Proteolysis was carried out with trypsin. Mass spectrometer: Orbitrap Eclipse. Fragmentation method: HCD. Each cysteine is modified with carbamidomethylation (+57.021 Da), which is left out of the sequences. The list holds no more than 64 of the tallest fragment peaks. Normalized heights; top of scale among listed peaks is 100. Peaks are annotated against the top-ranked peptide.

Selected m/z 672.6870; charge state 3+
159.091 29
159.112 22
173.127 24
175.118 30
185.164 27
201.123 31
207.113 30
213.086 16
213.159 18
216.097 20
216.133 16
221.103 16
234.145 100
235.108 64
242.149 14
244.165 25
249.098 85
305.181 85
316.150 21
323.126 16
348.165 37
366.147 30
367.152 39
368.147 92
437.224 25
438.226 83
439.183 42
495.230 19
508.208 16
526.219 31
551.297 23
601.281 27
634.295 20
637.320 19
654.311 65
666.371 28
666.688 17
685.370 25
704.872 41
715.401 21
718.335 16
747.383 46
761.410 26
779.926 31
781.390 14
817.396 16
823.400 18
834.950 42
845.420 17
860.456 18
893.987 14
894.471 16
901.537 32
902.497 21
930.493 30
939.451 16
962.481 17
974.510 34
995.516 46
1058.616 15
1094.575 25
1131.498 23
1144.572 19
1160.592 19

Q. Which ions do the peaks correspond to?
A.
y1 175.118
a2 221.103
b2 249.098
b3 348.165
b4 495.230
y5 637.320
p-18^3+ 666.688
y12^2+ 704.872
y13^2+ 761.410
b7 823.400
y14^2+ 834.950
y7 894.471
y8 995.516
y9 1094.575

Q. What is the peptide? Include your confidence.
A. [-17.0265]-QHVFISQVVTEKDFLSR, 99%